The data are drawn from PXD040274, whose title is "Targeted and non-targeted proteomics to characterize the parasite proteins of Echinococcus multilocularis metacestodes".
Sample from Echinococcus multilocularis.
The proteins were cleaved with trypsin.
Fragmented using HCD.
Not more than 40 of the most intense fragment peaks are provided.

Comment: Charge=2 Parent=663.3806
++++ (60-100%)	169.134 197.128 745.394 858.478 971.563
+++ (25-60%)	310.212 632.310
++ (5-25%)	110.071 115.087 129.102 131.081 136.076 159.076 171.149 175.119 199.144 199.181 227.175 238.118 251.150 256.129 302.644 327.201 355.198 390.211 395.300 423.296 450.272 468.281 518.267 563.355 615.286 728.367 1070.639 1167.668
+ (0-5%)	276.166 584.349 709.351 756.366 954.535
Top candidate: GTPVLILNQNTR, 99%
Matched intensity: 89%
Bonds covered: 10 of 11
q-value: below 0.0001
Assigned peaks:
131.08 → a2+
159.08 → b2+
169.13 → internal PV-CO
175.12 → y1+
197.13 → internal PV
199.18 → internal LI-CO
227.18 → internal LI
238.12 → b3-H2O+
256.13 → b3+
276.17 → y2+
310.21 → internal PVL
327.20 → a4+
355.20 → b4+
390.21 → y3+
423.30 → internal PVLI
450.27 → b5-H2O+
468.28 → b5+
518.27 → y4+
563.36 → b6-H2O+
584.35 → y10++
615.29 → y5-NH3+
632.31 → y5+
728.37 → y6-NH3+
745.39 → y6+
858.48 → y7+
954.54 → y8-NH3+
971.56 → y8+
1070.64 → y9+